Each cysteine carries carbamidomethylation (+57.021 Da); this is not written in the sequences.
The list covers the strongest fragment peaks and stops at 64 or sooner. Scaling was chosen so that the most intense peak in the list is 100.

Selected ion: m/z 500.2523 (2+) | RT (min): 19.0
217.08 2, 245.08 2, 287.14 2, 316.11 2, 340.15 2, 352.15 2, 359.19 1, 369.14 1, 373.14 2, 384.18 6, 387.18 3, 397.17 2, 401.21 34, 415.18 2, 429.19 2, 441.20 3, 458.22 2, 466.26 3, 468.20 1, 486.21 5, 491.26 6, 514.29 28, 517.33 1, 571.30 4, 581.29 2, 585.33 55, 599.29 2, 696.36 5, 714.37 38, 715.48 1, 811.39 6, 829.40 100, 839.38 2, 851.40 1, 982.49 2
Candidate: GLDEALPER
Confidence in the match: secure, 99%
Close rivals: -
Formula: C42H70N12O16; Precursor error: -13.2 ppm; Share of listed intensity explained: 86%; Cleavages seen: 5 of 8; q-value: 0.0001; Protein: SAP domain-containing protein (PDIGIT_LOCUS9185, A0A9W4XPK5); Position in protein: 195-203; Precursor neutral mass: 998.490 Da
Annotated peaks: internal DEA at 316.11 | y3-NH3 at 384.18 | a4 at 387.18 | b4-H2O at 397.17 | y3 at 401.21 | b4 at 415.18 | internal LDEA at 429.19 | b5-H2O at 468.20 | b5 at 486.21 | y4 at 514.29 | b6-H2O at 581.29 | y5 at 585.33 | y6 at 714.37 | y7-H2O at 811.39 | y7 at 829.40

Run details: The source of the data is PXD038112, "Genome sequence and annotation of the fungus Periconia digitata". Sample: Periconia digitata. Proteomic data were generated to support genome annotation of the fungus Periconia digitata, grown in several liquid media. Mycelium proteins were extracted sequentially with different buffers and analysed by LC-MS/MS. The sample: strain: Y3 (CNCM I-4278); material: mycelium. Digestion enzyme: trypsin. Data were collected on timsTOF Pro.